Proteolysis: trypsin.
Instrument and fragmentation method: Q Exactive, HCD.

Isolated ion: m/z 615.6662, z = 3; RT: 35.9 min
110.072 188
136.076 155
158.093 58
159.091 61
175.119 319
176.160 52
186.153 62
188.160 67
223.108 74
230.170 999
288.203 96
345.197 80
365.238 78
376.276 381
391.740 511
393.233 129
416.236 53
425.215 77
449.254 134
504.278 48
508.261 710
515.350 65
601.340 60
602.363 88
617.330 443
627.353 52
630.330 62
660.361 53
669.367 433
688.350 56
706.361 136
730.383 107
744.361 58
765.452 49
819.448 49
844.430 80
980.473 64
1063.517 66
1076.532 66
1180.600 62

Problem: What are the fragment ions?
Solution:
- y1+, 376.276
- y4++, 391.740
- y5++, 449.254
- y9++, 669.367
- b1+, 393.233
- b2+, 508.261
- b4+, 706.361
- b5+, 819.448
- b7+, 1063.517
- y2-NH3+, 515.350
- y4-NH3+, 765.452
- y9-H2O++, 660.361
- b4-H2O+, 688.350
- a1+, 365.238
- imm(Y), 136.076
- cleaved tag, 230.170

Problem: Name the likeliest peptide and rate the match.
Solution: (+229.16)-YDPTIEDSYRK(+229.16)
Probability correct: 99%

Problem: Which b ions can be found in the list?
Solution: b1, b2, b4, b5 and b7.

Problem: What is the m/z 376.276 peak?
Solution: At m/z 376.276 the ion is y1+, which denotes the last residue (K), charge 1+.

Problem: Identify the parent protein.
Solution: GTPase KRas (Kras, P32883), residues 32 to 42 (not unique: other genes encoding it, 7).

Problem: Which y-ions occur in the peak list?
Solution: y1, y4, y5 and y9.